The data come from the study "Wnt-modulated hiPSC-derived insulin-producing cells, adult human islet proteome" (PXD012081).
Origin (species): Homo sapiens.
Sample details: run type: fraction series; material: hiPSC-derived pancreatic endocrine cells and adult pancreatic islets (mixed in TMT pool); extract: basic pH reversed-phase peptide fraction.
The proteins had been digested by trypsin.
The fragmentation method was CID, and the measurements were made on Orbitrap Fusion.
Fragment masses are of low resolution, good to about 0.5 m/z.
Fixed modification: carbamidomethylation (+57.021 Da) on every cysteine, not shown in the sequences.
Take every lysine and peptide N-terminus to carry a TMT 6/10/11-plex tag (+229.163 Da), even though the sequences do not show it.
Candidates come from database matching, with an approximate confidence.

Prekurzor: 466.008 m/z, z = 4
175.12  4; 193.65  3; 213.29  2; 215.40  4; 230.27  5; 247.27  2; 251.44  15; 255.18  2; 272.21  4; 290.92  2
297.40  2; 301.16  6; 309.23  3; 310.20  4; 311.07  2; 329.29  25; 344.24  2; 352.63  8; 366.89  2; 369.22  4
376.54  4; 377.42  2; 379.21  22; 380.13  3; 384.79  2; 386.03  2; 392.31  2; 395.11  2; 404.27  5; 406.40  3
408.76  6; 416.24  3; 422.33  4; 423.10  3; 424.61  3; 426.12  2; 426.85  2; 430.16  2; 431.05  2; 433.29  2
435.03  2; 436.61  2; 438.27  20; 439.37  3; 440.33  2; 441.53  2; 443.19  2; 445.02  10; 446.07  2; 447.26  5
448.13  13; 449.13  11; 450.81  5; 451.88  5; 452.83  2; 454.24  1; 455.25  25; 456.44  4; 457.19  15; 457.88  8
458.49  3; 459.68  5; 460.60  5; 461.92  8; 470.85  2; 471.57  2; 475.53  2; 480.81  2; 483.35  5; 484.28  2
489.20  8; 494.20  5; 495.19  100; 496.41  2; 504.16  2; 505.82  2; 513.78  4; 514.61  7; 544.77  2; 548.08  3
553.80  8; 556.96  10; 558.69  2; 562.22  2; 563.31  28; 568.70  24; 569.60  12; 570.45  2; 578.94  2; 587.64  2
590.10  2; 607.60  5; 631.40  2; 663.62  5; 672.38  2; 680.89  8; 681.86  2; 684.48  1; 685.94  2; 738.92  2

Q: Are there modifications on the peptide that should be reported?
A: No, nothing to report.

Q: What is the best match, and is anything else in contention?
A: RDFTFNKDGFR
Est. probability: 0.99

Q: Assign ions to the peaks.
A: 175.12 y1, 251.44 b2²⁺, 379.21 y3, 380.13 y3 13C, 494.20 y4, 495.19 b8³⁺, 556.96 y7²⁺, 563.31 b10³⁺, 680.89 y9²⁺

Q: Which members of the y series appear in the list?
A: y1, y3, y4, y7 and y9.

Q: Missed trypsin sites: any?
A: 2 missed, following R1 and K7.

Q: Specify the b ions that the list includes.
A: b2, b8 and b10.